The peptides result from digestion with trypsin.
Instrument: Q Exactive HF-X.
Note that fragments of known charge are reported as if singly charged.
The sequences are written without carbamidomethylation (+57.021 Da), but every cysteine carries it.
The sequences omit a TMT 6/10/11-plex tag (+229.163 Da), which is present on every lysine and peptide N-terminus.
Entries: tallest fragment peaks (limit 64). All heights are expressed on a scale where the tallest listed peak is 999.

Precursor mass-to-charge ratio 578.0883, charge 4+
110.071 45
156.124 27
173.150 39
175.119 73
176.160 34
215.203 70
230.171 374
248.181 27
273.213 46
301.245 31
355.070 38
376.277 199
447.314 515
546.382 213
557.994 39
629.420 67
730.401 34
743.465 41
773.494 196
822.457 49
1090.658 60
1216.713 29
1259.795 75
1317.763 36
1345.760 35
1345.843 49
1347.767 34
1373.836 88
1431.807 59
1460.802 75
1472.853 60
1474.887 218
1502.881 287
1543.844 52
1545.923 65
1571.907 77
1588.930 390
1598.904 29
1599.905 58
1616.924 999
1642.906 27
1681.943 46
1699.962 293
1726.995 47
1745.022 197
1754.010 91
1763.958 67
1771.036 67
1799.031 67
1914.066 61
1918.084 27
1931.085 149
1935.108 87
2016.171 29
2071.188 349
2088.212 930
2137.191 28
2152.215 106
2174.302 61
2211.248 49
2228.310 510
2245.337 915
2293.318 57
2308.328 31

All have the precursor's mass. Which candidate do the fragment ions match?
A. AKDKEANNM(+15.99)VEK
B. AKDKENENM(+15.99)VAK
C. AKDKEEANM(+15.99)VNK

B, that is, AKDKENENM(+15.99)VAK.

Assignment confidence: 99%
Annotated peaks: y1 +K (376.277) | y2 +A (447.314) | y3 +V (546.382) | b3 +AKD (773.494) | b5 +KE (1259.795) | b6 +N (1373.836) | b7 +E (1502.881) | b8 +N (1616.924) | b9 +M(+15.99) (1763.958) | y4-CH4SO (629.420) | y5-CH4SO (743.465) | y9-CH4SO (1472.853) | b8-H2O (1598.904) | b8-NH3 (1599.905) | b9-CH4SO (1699.962) | b10-CH4SO (1799.031) | a1 (273.213) | a6 (1345.843) | a7 (1474.887) | a8 (1588.930) | intact tag (230.171)